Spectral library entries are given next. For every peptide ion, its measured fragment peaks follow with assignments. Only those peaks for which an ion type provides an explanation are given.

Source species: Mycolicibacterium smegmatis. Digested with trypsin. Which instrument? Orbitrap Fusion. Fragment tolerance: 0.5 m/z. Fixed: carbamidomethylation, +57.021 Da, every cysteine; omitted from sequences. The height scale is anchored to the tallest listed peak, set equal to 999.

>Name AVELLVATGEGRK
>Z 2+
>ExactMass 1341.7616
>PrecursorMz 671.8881
m/z (Th) | Relative | Ion
:-: | :-: | :-:
129.11 | 881 | y1-H2O
143.13 | 395 | a2
147.19 | 101 | y1
171.16 | 452 | b2
300.12 | 636 | b3
360.14 | 237 | y3 or y7++
385.30 | 154 | a4
409.29 | 154 | y8++
413.19 | 607 | b4
498.28 | 179 | a5
526.36 | 231 | b5
546.28 | 178 | y5
647.38 | 460 | y6
718.39 | 999 | y7
719.45 | 239 | y7 iso1
817.47 | 735 | y8
818.52 | 168 | y8 iso1
930.57 | 452 | y9
931.51 | 153 | y9 iso1
1043.65 | 184 | y10
1172.62 | 290 | y11
Probability: 0.99

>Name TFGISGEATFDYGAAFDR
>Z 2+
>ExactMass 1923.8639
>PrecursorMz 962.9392
m/z (Th) | Relative | Ion
:-: | :-: | :-:
136.06 | 135 | imm. Y
175.06 | 576 | y1
221.18 | 996 | a2
249.11 | 496 | b2
288.09 | 189 | b3-H2O
306.12 | 999 | b3
391.17 | 228 | a4
508.29 | 125 | y4
636.24 | 185 | y6
745.43 | 114 | b8-H2O
799.42 | 562 | y7
800.37 | 263 | y7 iso1
914.40 | 367 | y8
915.41 | 135 | y8 iso1
1061.47 | 243 | y9
1162.50 | 388 | y10
1163.53 | 267 | y10 iso1
1233.60 | 232 | y11
Probability: 0.99